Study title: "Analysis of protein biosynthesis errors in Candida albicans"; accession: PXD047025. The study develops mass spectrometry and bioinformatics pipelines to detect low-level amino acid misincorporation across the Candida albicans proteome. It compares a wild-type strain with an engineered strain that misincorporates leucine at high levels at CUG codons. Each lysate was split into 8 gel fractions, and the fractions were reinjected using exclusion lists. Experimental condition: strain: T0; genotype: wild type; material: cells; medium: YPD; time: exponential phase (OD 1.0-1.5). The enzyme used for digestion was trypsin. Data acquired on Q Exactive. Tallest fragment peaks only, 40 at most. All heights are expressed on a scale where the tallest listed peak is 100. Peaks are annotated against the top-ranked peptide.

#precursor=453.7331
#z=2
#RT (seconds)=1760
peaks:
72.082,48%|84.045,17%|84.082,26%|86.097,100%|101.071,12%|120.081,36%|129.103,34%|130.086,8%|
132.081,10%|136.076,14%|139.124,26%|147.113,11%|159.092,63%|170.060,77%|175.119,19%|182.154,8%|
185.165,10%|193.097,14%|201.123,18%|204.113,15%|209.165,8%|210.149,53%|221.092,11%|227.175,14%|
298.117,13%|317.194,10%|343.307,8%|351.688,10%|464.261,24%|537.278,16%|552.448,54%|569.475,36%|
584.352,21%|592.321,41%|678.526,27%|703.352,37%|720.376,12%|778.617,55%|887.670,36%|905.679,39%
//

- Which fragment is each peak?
  84.045 [immonium Q-NH3], 101.071 [immonium Q], 120.081 [immonium F], 159.092 [immonium W], 175.119 [y1], 298.117 [b2-NH3], 317.194 [y3], 464.261 [y4], 592.321 [y5], 703.352 [y6-NH3], 720.376 [y6]

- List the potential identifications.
  WQQFAAR
Posterior probability: 99%

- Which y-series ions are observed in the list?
  y1, y3, y4, y5 and y6.

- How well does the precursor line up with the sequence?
  The mass error is +0.9 ppm, as the calculated m/z is 453.7327.

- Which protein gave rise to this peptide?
  Ribosome biogenesis regulatory protein (RRS1, A0A1D8PCC8), residues 114 to 120.

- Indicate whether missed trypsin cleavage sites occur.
  None present.